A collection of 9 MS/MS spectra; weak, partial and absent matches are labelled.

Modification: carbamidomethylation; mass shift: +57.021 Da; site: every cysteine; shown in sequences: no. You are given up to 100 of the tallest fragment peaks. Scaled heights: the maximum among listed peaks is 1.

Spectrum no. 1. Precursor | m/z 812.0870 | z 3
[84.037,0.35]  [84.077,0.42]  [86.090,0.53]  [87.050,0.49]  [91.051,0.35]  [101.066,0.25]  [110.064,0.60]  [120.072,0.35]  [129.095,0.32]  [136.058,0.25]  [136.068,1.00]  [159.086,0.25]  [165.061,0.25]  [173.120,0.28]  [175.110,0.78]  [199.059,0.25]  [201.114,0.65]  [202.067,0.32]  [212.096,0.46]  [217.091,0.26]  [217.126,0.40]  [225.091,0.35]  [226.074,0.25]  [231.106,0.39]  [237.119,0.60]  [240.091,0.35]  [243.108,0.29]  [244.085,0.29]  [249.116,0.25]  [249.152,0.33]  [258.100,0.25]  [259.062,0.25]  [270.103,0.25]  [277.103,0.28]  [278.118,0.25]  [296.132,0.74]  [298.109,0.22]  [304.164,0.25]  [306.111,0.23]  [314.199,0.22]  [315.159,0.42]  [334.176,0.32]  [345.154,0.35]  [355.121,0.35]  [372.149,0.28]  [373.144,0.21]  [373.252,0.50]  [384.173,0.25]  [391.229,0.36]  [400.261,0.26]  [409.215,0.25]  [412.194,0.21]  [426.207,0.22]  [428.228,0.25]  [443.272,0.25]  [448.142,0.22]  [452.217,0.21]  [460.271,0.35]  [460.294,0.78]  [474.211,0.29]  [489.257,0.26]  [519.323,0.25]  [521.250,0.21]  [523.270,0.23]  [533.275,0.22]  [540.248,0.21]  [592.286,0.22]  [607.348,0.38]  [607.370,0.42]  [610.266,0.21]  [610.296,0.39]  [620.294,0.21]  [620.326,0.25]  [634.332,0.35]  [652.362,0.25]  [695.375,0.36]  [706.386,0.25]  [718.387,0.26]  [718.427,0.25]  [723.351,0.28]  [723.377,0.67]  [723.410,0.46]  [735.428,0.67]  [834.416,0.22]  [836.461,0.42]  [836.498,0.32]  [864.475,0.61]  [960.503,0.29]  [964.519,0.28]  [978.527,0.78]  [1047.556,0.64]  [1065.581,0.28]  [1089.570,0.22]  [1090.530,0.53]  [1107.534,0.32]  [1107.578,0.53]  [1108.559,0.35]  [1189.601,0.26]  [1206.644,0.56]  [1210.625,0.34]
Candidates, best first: {"LSNISHAIQTYVENEQFSVVR": "near certain, 99%"}
Explained peaks:
334.18 → internal-FSV
372.15 → internal-NEQ
373.25 → y3
460.29 → y4
607.35 → y5
634.33 → b6-H2O
718.39 → y6-NH3
723.38 → b7
735.43 → y6
836.46 → b8
960.50 → y16++
964.52 → b9
1047.56 → b10-H2O
1065.58 → b10
1090.53 → y9-NH3
1107.53 → y9
1108.56 → y19-H2O++
1189.60 → y10-NH3
1210.63 → b11-H2O

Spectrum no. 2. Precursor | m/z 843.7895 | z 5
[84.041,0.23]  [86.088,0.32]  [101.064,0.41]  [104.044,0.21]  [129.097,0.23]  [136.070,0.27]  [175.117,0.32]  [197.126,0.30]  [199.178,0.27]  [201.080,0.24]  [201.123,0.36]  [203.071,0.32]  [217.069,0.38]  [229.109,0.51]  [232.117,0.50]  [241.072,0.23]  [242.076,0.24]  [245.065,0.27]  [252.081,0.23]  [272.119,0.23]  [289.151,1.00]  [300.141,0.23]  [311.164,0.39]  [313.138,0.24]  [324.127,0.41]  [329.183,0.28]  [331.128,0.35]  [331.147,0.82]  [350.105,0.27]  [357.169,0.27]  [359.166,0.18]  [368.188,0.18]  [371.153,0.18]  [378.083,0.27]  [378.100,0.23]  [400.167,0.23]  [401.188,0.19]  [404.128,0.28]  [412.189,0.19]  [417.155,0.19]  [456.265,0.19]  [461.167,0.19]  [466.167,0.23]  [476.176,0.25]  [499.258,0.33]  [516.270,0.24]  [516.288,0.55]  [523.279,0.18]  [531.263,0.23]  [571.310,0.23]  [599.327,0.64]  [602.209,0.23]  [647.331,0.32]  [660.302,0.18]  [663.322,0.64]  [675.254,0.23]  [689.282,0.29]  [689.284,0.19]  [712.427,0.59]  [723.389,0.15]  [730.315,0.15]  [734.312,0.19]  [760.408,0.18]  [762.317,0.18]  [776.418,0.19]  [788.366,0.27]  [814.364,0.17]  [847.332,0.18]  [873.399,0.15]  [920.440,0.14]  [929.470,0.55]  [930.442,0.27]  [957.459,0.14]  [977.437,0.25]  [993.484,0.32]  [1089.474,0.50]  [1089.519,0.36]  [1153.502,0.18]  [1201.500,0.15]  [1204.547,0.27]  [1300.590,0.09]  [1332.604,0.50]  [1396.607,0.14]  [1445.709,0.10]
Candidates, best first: {"MAQISEQMVDEKVECVEETGAEVLIGADCGCLM(+15.99)NIGGR": "toss-up, 60%"}
Explained peaks:
175.12 → y1
313.14 → b3-H2O
331.15 → b3
499.26 → y5-NH3
516.29 → y5
531.26 → b5
599.33 → y6-CH4SO
660.30 → b6
663.32 → y6
776.42 → y7
788.37 → b7
929.47 → y9-CH4SO
930.44 → b16-H2O++
993.48 → y9
1153.50 → y10
1396.61 → y13

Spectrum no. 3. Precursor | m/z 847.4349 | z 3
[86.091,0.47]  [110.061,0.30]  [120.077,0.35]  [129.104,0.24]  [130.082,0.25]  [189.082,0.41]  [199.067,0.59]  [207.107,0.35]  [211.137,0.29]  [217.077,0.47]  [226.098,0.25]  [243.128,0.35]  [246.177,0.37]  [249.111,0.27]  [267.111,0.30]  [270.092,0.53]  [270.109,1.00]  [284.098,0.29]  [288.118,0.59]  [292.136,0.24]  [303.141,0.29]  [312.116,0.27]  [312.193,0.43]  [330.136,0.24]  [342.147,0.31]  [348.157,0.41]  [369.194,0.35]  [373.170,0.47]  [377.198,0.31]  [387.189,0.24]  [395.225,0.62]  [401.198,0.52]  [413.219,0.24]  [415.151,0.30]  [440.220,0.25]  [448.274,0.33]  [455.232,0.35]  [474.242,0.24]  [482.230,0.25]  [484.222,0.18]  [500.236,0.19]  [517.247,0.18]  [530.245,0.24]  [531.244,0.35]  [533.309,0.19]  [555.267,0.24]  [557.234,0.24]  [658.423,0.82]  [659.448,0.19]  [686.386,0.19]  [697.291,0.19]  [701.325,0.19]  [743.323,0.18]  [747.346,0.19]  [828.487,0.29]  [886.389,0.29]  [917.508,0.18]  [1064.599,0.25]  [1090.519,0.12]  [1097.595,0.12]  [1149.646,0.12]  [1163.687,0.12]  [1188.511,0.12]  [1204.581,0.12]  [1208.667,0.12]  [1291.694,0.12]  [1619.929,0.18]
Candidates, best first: {"DTAIVSFNGIEEAEFASTPLTTVK": "very likely, 90%"}
Explained peaks:
120.08 → imm F
189.08 → a2
199.07 → b2-H2O
217.08 → b2
246.18 → y2
270.11 → b3-H2O
288.12 → b3
312.19 → internal-TPL
401.20 → b4
448.27 → y4
658.42 → y6
828.49 → y8-H2O
917.51 → y9
1064.60 → y10

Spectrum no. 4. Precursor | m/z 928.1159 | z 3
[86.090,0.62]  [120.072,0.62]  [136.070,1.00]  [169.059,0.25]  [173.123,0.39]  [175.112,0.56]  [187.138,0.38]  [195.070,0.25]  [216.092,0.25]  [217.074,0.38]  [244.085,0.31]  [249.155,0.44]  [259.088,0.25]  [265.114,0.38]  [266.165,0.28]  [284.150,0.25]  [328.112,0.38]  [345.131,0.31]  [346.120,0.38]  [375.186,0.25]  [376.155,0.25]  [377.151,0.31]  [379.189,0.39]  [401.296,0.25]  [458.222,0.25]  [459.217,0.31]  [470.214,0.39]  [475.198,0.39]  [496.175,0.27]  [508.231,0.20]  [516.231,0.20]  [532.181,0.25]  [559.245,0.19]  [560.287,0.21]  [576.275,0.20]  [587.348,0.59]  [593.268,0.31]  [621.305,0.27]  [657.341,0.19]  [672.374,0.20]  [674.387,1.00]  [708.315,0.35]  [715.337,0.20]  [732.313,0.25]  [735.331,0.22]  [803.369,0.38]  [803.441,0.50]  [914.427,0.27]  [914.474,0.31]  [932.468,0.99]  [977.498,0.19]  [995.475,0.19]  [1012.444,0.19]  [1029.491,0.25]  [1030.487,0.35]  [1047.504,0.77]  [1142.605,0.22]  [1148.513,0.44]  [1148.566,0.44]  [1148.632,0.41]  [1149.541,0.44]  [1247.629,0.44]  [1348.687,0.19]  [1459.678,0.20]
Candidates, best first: {"YLTNEFGGFIYETVTDEESGELIR": "very likely, 90%"}
Explained peaks:
249.16 → a2
401.30 → y3
458.22 → y8-NH3++
587.35 → y5
674.39 → y6
803.44 → y7
914.47 → y8-H2O
932.47 → y8
1012.44 → b9-NH3
1029.49 → y9-H2O
1030.49 → y9-NH3
1047.50 → y9
1148.57 → y10
1247.63 → y11
1348.69 → y12
1459.68 → y13-H2O

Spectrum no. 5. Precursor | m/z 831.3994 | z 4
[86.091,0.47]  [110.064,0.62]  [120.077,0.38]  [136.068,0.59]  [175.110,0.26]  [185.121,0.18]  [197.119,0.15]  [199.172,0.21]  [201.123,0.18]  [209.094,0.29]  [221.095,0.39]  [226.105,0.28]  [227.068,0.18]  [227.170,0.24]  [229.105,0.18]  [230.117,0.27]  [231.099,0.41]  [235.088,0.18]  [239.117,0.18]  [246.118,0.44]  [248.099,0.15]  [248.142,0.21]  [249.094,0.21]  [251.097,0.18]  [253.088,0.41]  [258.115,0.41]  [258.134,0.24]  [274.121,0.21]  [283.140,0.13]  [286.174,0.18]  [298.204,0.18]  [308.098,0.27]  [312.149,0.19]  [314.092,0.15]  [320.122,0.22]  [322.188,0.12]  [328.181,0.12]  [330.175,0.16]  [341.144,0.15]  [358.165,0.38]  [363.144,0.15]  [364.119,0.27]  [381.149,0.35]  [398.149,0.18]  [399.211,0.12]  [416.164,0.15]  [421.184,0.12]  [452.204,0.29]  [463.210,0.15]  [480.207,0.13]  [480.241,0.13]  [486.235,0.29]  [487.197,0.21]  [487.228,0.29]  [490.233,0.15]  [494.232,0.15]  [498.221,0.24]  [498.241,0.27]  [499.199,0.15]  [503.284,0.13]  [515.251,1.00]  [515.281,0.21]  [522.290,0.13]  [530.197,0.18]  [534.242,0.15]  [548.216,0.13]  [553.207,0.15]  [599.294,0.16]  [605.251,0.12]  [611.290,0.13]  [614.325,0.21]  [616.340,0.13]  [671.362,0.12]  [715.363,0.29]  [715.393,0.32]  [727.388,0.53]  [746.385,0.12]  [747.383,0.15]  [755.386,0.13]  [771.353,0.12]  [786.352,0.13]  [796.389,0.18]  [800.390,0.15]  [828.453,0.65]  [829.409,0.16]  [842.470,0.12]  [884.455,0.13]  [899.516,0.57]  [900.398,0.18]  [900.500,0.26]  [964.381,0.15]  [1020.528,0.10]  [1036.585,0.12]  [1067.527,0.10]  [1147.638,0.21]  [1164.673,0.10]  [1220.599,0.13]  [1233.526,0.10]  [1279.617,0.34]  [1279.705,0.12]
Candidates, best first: {"QFVELQHDYNSYFCIVDQHAITVPQDR": "toss-up, 60%"}
Explained peaks:
120.08 → imm F
248.14 → a2
258.13 → y4++
286.17 → internal-AIT
328.18 → internal-IVD
341.14 → internal-PQD
358.17 → b3-NH3
381.15 → internal-QHD
421.18 → internal-FCI
486.24 → b4-H2O
487.23 → b4-NH3
490.23 → b8-H2O++
494.23 → internal-LQHD
498.22 → y4-NH3
515.25 → y4
614.33 → y5
715.36 → y6
727.39 → b6-H2O
746.39 → y13++
828.45 → y7
1279.62 → y11

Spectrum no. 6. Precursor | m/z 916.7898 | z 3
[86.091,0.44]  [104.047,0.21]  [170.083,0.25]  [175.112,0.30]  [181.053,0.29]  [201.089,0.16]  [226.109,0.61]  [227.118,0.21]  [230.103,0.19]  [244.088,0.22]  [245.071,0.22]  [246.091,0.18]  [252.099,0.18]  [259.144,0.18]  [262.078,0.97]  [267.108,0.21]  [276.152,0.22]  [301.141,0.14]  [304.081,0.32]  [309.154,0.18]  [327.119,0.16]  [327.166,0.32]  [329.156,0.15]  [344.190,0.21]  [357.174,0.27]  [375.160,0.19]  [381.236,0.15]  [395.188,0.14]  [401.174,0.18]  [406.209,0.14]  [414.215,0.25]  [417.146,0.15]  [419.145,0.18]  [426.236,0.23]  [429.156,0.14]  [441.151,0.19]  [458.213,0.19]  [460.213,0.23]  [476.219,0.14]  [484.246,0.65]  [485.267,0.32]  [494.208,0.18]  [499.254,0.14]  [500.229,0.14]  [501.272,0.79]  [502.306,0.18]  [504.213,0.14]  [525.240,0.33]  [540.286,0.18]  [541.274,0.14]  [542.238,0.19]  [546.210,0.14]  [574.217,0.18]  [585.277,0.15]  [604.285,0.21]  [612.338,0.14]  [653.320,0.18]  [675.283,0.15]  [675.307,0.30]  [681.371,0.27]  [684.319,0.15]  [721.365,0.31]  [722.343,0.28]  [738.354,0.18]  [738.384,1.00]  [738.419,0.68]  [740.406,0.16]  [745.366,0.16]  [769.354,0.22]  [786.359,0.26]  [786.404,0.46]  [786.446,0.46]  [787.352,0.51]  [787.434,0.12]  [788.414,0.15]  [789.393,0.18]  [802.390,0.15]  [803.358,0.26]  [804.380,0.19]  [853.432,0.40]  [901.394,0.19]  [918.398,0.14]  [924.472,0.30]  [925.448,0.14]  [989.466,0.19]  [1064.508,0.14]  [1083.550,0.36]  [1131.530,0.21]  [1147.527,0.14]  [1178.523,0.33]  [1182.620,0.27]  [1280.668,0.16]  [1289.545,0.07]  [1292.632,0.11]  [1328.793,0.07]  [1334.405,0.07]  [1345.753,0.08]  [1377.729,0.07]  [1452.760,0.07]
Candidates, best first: {"IT(+79.97)LDDIKPSSRRYPYVNFTPER at M+1": "long shot, 30%", "GALHHKPCYIMMTIPPY(+79.97)GISILR": "long shot, 5%"}
Explained peaks (best match):
267.11 → a2
484.25 → y4-H2O
721.37 → y11++
745.37 → y6-H2O
853.43 → b14-NH3++

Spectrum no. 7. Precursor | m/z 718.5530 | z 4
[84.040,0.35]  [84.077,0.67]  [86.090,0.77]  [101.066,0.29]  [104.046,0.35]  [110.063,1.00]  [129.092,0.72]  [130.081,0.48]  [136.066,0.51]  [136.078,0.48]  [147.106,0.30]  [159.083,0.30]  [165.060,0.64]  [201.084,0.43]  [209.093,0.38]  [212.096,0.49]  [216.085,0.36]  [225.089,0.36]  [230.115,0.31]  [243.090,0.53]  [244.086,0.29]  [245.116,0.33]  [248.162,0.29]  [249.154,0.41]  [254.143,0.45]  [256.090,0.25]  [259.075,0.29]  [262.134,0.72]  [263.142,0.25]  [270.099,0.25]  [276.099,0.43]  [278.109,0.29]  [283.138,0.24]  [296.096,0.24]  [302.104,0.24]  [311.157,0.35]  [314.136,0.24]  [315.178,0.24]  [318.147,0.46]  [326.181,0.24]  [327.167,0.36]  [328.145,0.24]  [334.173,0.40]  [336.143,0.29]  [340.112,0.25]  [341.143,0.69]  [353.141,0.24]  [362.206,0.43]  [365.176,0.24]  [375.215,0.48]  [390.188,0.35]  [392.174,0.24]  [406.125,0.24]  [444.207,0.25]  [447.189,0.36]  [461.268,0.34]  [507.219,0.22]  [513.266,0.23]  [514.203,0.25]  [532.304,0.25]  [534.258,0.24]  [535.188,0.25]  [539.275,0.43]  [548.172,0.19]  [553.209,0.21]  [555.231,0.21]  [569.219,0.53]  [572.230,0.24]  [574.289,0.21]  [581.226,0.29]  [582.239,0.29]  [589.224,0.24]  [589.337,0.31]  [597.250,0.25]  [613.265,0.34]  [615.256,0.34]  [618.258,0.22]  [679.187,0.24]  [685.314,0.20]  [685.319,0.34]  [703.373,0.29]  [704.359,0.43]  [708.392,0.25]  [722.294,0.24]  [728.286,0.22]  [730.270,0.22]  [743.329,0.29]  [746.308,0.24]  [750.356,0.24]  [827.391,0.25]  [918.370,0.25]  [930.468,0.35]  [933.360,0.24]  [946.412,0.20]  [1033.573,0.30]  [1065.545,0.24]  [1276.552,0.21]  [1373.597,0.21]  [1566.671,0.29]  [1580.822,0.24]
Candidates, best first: not identified

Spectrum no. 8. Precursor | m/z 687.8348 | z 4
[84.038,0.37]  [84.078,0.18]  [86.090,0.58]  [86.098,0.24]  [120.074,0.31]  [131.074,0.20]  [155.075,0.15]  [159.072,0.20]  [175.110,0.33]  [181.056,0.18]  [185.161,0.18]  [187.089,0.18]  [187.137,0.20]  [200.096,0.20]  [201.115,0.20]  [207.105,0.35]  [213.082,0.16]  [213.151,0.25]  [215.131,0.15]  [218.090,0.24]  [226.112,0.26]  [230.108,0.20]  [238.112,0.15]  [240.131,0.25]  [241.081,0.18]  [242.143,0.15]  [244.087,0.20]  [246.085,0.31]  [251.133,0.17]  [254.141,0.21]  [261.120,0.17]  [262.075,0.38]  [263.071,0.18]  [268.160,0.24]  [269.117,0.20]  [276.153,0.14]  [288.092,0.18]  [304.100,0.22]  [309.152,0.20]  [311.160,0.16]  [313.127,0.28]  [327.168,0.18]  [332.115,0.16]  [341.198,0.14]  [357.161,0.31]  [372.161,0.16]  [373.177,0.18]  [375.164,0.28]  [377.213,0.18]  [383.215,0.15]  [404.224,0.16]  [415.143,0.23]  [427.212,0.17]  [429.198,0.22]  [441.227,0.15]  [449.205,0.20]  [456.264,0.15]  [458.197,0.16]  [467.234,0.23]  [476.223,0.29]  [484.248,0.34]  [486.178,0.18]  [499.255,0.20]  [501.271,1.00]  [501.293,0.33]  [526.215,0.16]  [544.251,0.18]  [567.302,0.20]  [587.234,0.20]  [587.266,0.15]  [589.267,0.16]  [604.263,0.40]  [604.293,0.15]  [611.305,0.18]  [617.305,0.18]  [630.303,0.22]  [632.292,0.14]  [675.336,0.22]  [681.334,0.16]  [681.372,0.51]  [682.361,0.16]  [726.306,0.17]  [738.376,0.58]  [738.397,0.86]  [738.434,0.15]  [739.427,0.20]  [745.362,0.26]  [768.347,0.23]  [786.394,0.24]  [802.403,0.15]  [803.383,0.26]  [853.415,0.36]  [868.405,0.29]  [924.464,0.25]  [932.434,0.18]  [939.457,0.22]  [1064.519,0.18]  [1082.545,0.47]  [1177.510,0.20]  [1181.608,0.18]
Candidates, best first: no peptide assigned

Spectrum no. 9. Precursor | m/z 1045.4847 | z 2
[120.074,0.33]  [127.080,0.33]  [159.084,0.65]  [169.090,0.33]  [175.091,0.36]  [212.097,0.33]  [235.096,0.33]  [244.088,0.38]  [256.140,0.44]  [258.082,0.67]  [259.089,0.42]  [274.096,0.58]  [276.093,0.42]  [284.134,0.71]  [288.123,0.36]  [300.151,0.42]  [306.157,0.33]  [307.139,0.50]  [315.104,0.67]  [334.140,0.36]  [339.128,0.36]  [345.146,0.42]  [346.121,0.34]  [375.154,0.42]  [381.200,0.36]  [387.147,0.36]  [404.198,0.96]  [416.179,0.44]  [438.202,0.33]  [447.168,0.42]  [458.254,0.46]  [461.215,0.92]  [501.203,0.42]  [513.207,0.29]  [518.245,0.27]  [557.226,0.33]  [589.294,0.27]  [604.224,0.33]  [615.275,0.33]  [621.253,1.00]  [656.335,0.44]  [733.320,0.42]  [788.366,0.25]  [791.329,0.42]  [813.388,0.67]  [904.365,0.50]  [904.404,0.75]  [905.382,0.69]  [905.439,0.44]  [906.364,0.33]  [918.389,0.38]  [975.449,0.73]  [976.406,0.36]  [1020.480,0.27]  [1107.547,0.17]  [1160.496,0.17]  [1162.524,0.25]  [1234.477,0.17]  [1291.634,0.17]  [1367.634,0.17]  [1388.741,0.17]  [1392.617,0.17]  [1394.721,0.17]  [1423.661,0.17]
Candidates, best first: unknown

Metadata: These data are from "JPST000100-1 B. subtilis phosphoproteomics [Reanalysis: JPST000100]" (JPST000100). Derived from Bacillus subtilis. The sample: extract: phosphopeptide enrichment. Digestion enzyme: trypsin. Instrument: TripleTOF 5600.